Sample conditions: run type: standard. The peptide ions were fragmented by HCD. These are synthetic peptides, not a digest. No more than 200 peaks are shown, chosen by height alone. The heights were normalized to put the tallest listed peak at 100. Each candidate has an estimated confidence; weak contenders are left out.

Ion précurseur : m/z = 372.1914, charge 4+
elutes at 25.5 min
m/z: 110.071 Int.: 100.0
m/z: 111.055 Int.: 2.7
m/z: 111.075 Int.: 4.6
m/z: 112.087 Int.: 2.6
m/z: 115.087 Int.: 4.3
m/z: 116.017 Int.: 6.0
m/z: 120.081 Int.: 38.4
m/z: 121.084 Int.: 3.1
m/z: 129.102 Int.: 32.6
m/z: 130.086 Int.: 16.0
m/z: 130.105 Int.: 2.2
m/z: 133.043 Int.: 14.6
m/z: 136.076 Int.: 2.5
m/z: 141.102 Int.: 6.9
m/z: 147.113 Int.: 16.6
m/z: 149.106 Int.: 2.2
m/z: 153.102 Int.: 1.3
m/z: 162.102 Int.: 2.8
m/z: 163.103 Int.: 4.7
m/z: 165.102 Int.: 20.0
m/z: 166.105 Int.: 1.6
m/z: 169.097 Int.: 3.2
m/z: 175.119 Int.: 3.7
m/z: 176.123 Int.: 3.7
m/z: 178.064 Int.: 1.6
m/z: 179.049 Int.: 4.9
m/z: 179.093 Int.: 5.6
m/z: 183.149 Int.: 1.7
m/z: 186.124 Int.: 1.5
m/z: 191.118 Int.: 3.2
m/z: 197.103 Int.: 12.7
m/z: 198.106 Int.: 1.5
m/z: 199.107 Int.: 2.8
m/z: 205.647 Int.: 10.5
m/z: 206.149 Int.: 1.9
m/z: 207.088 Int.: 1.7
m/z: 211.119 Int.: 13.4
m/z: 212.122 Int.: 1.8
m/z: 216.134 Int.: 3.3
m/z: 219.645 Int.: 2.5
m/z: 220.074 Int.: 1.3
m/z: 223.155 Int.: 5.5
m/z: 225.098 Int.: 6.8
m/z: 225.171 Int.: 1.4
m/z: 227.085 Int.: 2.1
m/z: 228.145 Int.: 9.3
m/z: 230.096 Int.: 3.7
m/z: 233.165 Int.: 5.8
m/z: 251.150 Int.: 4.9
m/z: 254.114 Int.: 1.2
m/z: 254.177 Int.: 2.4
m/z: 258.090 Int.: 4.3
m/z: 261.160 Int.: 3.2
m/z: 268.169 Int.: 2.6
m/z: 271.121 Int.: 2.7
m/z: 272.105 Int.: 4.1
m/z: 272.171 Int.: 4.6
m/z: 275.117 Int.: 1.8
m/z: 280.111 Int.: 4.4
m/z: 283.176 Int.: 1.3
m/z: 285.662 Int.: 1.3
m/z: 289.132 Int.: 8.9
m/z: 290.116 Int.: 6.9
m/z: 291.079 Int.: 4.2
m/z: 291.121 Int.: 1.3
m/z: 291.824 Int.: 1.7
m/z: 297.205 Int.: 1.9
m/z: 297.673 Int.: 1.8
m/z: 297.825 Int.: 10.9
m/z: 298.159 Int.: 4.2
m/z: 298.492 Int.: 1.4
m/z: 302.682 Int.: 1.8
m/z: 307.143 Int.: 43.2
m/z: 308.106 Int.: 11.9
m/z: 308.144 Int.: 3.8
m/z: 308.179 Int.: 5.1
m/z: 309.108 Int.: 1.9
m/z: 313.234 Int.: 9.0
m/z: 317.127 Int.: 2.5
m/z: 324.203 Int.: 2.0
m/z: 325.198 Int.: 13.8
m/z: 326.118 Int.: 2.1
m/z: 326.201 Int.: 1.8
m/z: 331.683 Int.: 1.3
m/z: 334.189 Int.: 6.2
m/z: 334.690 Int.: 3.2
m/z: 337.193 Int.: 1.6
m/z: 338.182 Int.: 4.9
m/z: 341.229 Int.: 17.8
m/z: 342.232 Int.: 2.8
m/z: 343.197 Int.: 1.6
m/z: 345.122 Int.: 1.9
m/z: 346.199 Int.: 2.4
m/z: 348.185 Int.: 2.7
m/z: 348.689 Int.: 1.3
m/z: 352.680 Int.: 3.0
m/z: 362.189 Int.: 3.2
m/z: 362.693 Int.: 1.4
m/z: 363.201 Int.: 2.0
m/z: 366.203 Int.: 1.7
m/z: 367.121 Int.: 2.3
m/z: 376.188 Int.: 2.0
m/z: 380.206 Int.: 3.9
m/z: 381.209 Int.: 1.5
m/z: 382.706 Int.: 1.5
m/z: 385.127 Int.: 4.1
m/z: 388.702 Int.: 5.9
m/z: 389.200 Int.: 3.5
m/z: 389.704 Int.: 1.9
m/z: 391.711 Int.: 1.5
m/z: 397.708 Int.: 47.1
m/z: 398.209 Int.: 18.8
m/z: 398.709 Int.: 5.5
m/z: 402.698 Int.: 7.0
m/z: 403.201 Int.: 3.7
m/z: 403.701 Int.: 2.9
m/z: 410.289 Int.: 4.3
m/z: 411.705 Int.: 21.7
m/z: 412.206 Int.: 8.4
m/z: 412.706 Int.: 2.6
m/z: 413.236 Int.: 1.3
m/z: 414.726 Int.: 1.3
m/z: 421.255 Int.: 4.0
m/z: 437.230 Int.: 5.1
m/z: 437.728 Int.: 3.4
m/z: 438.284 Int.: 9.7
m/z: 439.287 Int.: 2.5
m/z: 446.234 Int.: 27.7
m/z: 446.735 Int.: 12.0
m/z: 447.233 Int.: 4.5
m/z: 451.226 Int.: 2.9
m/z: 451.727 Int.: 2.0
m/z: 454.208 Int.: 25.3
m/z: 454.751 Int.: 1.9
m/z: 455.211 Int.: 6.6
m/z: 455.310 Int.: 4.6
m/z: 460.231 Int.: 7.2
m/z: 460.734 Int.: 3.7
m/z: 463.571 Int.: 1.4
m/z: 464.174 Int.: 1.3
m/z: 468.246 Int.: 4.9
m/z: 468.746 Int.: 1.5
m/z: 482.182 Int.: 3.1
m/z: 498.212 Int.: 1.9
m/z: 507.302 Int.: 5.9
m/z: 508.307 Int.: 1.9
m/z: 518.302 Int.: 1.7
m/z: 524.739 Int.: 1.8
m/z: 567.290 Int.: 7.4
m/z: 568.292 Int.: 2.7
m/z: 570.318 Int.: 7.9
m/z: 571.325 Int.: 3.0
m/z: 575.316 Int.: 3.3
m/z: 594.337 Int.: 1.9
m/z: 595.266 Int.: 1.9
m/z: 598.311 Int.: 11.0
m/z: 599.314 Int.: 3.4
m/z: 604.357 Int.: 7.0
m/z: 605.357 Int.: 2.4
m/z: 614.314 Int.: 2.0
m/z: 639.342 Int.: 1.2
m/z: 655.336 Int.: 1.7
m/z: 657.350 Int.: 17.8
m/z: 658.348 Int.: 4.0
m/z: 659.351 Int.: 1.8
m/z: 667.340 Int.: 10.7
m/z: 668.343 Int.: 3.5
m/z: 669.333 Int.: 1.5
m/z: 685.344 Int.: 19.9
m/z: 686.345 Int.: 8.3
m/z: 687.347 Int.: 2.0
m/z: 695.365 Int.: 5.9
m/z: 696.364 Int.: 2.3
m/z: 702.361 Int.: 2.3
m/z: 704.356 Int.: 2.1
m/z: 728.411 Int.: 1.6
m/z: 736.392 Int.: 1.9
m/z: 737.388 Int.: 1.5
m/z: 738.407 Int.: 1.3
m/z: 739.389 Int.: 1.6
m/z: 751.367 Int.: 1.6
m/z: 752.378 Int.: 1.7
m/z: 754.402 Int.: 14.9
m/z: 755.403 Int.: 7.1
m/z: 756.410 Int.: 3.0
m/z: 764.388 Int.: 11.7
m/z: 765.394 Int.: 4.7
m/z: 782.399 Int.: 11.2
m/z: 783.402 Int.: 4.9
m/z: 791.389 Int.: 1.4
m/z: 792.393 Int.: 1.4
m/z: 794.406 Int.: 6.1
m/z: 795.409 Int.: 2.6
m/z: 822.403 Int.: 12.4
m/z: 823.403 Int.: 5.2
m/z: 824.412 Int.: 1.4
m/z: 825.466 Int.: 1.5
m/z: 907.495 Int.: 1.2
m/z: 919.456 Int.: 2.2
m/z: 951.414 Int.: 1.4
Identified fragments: 147.113 (y1 +K); 307.143 (y2 +C[Carbamidomethyl]); 454.208 (y3 +F); 567.290 (y4 +I); 704.356 (y5 +H); 352.680 (y5^2); 791.389 (y6 +S); 951.414 (y7 +C[Carbamidomethyl]); 524.739 (y8^2 +P); 463.571 (y11^3 +ARL); 169.097 (b2 +PA); 325.198 (b3 +R); 163.103 (b3^2); 438.284 (b4 +L); 219.645 (b4^2); 268.169 (b5^2 +P); 695.365 (b6 +C[Carbamidomethyl]); 348.185 (b6^2); 782.399 (b7 +S); 919.456 (b8 +H); 460.231 (b8^2); 129.102 (y1-H2O); 130.086 (y1-NH3); 289.132 (y2-H2O); 290.116 (y2-NH3); 421.255 (b4-NH3); 518.302 (b5-NH3); 764.388 (b7-H2O); 451.226 (b8-H2O^2); 141.102 (a2); 297.205 (a3); 410.289 (a4); 754.402 (a7); 338.182 (SHI internal); 341.229 (ARL internal); 345.122 (PC[Carbamidomethyl]S internal); 367.121 (C[Carbamidomethyl]SH-H2O internal); 385.127 (C[Carbamidomethyl]SH internal); 482.182 (PC[Carbamidomethyl]SH internal); 498.212 (C[Carbamidomethyl]SHI internal); 595.266 (PC[Carbamidomethyl]SHI internal); 110.071 (imm. H); 112.087 (imm. R-NH3); 120.081 (imm. F); 133.043 (imm. C(cam)); 111.075 (imm. H 13C); 121.084 (imm. F 13C); 130.105 (y1-H2O 13C); 291.121 (y2-NH3 13C); 308.144 (y2 13C); 326.201 (b3 13C); 342.232 (ARL internal 13C); 348.689 (b6^2 13C); 439.287 (b4 13C); 451.727 (b8-H2O^2 13C); 455.211 (y3 13C); 460.734 (b8^2 13C); 568.292 (y4 13C); 696.364 (b6 13C); 755.403 (a7 13C); 756.410 (a7 13C2); 765.394 (b7-H2O 13C); 783.402 (b7 13C); 792.393 (y6 13C)
Call: PARLPC[Carbamidomethyl]SHIFC[Carbamidomethyl]K
Certainty: 99%
Mods: carbamidomethylation on C6 and carbamidomethylation on C11
Chemical formula: C65H104N20O16S2
Intensity explained: 45%
Observed mass: 1484.736 Da